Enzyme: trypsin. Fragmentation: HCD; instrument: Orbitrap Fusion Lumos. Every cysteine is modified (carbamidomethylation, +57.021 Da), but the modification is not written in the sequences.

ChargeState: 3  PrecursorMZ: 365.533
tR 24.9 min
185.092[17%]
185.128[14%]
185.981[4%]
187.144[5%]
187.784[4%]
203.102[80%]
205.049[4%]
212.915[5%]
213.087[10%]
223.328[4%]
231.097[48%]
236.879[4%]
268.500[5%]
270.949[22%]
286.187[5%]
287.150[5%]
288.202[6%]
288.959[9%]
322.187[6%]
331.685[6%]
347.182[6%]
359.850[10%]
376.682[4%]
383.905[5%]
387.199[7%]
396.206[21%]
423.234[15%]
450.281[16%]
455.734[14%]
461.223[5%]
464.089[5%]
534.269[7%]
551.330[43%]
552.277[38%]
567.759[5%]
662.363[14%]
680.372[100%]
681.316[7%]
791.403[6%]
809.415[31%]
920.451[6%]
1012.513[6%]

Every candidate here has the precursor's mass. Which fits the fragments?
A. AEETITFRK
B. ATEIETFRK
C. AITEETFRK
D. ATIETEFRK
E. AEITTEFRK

C fits best.

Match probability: 99%
Peak identities:
  185.13 b2
  203.10 int. TE-CO
  213.09 int. TE-H2O
  231.10 int. TE
  286.19 y2-NH3
  331.69 y5-H2O++
  396.21 y6-H2O++
  450.28 y3
  455.73 y7++
  534.27 int. ETFR
  551.33 y4
  662.36 y5-H2O
  680.37 y5
  791.40 y6-H2O
  809.42 y6